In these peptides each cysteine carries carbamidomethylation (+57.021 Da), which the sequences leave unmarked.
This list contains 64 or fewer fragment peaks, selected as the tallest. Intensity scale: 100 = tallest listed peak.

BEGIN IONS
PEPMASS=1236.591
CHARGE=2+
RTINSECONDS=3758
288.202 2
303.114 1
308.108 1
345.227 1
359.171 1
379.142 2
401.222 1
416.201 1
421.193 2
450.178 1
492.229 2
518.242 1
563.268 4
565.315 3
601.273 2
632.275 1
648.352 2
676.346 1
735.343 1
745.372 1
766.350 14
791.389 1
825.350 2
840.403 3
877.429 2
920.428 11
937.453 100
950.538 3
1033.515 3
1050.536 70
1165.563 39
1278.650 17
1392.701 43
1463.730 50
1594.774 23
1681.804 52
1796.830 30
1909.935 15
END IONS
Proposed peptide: LAACFLDSMANLDLPGW[Dioxidation]GYGIR
Estimated confidence: 85%
Close rivals: none in contention
PTMs: dioxidation on W17
Chemical formula: C110H166N28O33S2
Calculated monoisotopic mass: 2471.1614 Da
Cleavages seen: 15 of 21
Neutral mass: 2471.167 Da
Residues the ladder does not order: L1-C4, G16-W17, G18-Y19, I21-R22
Fragment annotation:
288.202 y2
303.114 internal AAC
308.108 internal CF
345.227 y3
379.142 internal ACF
416.201 b4
421.193 internal CFL
450.178 internal AACF
492.229 internal ACFL
563.268 b5
565.315 y5
648.352 a6
676.346 b6
766.350 y6-17
791.389 b7
840.403 y7
920.428 y8-17
937.453 y8
1033.515 y9-17
1050.536 y9
1165.563 y10
1278.650 y11
1392.701 y12
1463.730 y13
1594.774 y14
1681.804 y15
1796.830 y16
1909.935 y17

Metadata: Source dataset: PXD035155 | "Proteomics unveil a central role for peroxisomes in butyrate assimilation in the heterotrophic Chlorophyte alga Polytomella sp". Sample source (organism): Polytomella sp. SAG 198.80. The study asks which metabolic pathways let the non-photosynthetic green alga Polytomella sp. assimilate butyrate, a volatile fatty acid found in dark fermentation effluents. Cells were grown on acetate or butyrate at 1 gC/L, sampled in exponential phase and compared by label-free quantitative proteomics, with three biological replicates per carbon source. Total cell proteins stacked in 12% SDS-PAGE, in-gel trypsin digestion; nanoLC-MS/MS on Ultimate 3000 RSLCnano with C18 column (80 min gradient) and Q Exactive HF; label-free MS1 quantification. The proteins underwent trypsin digestion. Measured on Q Exactive HF.